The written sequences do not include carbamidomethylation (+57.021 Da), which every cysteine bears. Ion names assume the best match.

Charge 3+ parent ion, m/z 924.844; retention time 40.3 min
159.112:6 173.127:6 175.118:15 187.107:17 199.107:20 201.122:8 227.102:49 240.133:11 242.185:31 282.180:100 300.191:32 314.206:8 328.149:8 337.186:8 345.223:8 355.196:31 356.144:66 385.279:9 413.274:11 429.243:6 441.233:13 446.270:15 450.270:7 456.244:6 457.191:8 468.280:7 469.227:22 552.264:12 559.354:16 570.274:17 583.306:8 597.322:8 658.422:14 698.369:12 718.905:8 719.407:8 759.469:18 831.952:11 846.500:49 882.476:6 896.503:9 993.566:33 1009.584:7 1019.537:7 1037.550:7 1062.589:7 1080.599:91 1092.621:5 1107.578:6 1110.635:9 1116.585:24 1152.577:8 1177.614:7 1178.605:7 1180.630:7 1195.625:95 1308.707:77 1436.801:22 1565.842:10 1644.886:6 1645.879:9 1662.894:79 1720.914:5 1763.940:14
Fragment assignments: 175.118 y1, 345.223 y3, 446.270 y4, 559.354 y5, 658.422 y6, 759.469 y7, 846.500 y8, 993.566 y9, 1080.599 y10, 1195.625 y11, 1308.707 y12, 1436.801 y13, 718.905 y13++, 1565.842 y14, 1662.894 y15, 831.952 y15++, 1763.940 y16, 882.476 y16++, 1116.585 y20++, 1180.630 y21++, 187.107 b2, 300.191 b3, 413.274 b4, 896.503 b8, 1009.584 b9, 1110.635 b10, 429.243 y4-NH3, 1062.589 y10-H2O, 1177.614 y11-H2O, 1178.605 y11-NH3, 1644.886 y15-H2O, 1645.879 y15-NH3, 282.180 b3-H2O, 1092.621 b10-H2O, 159.112 a2, 385.279 a4, 173.127 internal SI-CO, 199.107 internal TP, 201.122 internal SI, 227.102 internal PE, 242.185 internal LK, 314.206 internal SIL, 328.149 internal TPE, 337.186 internal KPE-H2O, 355.196 internal KPE, 356.144 internal PEE, 441.233 internal EITP, 456.244 internal TPEK, 468.280 internal LKPE, 469.227 internal PEEI, 570.274 internal PEEIT, 583.306 internal PEKLD, 719.407 y13++ iso1
Leading candidate: VSILKPEEITPEKLDSFSTVITGIR
Confidence: confident, 99%
PTMs: none
Theoretical neutral mass: 2771.5321 Da
Matched intensity: 93%
Protein: Candidate deacetylase Carbohydrate esterase family 14 (Fjoh_2961, A5FFN5)
Protein positions: 651-675
Residues the ladder does not order: V1-S2, P6-E8, G23-I24

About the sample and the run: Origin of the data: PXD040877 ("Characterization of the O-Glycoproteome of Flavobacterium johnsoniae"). This sample is of Flavobacterium johnsoniae UW101 origin. Sample conditions: strain: UW101; material: soluble fraction; extract: SDS-PAGE gel bands, trypsin digest. Digestion: trypsin. The instrument was Orbitrap Fusion Lumos.